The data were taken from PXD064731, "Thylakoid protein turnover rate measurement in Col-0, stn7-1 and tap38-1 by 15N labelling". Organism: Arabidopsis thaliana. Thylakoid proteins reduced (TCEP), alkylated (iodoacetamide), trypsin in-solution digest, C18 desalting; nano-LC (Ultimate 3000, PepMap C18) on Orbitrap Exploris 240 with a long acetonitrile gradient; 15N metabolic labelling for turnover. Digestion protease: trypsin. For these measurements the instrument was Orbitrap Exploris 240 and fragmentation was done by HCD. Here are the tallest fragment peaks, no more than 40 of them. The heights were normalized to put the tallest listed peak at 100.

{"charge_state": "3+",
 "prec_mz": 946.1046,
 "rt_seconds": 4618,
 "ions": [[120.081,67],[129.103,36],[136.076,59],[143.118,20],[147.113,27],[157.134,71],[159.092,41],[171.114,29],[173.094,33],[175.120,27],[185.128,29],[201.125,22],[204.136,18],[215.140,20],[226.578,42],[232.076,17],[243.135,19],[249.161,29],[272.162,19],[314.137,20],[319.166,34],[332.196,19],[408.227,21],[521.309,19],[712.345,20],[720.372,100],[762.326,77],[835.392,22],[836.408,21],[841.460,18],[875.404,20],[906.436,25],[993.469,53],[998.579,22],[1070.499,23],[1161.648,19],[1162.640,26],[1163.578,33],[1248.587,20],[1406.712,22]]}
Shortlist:
- YLTGEFPGDYGWDTAGLSADPETFAR - 0.60
Precursor neutral mass: 2835.292 Da
Assigned peaks: 120.081 immonium F, 136.076 immonium Y, 159.092 immonium W, 175.120 y1, 249.161 a2, 272.162 internal LTG, 720.372 y6, 835.392 y7, 906.436 y8, 993.469 y9, 1163.578 y11